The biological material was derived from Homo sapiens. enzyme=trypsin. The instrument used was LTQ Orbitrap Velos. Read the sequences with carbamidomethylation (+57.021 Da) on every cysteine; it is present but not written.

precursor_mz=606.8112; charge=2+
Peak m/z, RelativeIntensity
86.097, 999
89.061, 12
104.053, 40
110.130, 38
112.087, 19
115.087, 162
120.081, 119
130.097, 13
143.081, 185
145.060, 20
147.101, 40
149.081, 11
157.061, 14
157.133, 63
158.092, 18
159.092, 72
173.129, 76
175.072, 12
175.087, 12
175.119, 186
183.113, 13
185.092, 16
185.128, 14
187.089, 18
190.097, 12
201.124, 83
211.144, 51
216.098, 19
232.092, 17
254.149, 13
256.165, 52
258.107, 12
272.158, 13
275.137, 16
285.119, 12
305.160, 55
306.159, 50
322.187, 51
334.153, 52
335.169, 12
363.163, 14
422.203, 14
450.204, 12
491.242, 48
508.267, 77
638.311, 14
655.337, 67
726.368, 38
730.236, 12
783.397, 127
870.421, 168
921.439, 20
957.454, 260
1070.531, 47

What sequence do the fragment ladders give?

The precursor is at m/z 606.8112, its charge is 2+, and its neutral mass is 1211.608 Da.

The y-ion series, read from the C-terminus, with a start of 19.018 (water plus a proton):
y1 175.119: +156.101 = R
y2 322.187: +147.068 = F
y3 508.267: +186.080 = W
y4 655.337: +147.070 = F
y5 726.368: +71.031 = A
y6 783.397: +57.029 = G
y7 870.421: +87.024 = S
y8 957.454: +87.033 = S
y9 1070.531: +113.077 = L/I
Difference between MH+ and the last y ion: 142.08 = a gap consistent with A + A

b series, read from the N-terminus, starting from a proton (1.007):
b2 143.081: +142.074 = a gap consistent with A + A
b3 256.165: +113.084 = L/I

The steps fix <gap 142.074>LSSGAFWFR, where a mass stands for residues that they leave open. L is written for L/I.

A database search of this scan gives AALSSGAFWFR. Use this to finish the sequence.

Gap 142.074 -> AA (142.074)
Whole peptide: calculated 1211.609 Da, measured 1211.608.

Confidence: 99%
Peak identities: Imm-L/I at 86.097 | Imm-R-NH3 at 112.087 | a2+ at 115.087 | Imm-F at 120.081 | b2+ at 143.081 | internal-SG at 145.060 | internal-SS-H2O at 157.061 | internal-AL-CO at 157.133 | y1-NH3+ at 158.092 | Imm-W at 159.092 | internal-LS-CO at 173.129 | internal-SS at 175.072 | y1+ at 175.119 | internal-LS-H2O at 183.113 | internal-AL at 185.128 | internal-LS at 201.124 | internal-SGA at 216.098 | internal-SSG at 232.092 | internal-ALS-H2O at 254.149 | b3+ at 256.165 | internal-ALS at 272.158 | y2-NH3+ at 305.160 | internal-FW-CO at 306.159 | y2+ at 322.187 | internal-FW at 334.153 | internal-SGAF at 363.163 | y3-NH3+ at 491.242 | y3+ at 508.267 | y4-NH3+ at 638.311 | y4+ at 655.337 | y5+ at 726.368 | y6+ at 783.397 | y7+ at 870.421 | y8+ at 957.454 | y9+ at 1070.531